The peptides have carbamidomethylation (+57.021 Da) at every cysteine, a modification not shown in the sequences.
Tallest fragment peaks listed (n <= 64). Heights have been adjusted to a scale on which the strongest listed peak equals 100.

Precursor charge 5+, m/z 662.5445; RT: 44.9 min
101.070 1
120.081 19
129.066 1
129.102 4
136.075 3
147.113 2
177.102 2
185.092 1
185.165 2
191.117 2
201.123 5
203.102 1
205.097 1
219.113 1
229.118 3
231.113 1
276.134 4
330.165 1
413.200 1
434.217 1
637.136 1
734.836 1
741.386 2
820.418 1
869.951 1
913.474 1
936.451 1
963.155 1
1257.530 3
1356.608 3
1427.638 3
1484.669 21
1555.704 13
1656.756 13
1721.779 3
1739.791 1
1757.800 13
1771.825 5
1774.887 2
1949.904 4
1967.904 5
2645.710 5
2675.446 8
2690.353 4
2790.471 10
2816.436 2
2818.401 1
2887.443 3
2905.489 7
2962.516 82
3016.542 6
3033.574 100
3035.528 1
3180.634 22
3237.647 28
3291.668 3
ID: AGFAGDDAPRAVFPSIVGRPRHQGVMVGMGQK
Match probability: 90%
Alternatives: -
Chemical formula: C144H230N46O40S2
Precursor error: +1.3 ppm
Bonds covered: 9 of 31
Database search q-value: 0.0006
Peaks accounted for: a2 = 101.070 | Imm-F = 120.081 | b2 = 129.066 | y1-H2O = 129.102 | y1 = 147.113 | internal-GF-CO = 177.102 | internal-PS = 185.092 | internal-FA-CO = 191.117 | internal-SI = 201.123 | internal-GF = 205.097 | internal-FA = 219.113 | b3 = 276.134 | y25 = 2675.446 | b26 = 2690.353 | y26 = 2790.471 | y27 = 2905.489 | y28 = 2962.516 | y29 = 3033.574 | y30 = 3180.634 | y31 = 3237.647

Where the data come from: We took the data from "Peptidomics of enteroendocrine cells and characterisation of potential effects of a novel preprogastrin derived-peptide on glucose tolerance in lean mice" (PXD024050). Sample from Mus musculus. The sample was digested using trypsin. The instrument used was Q Exactive.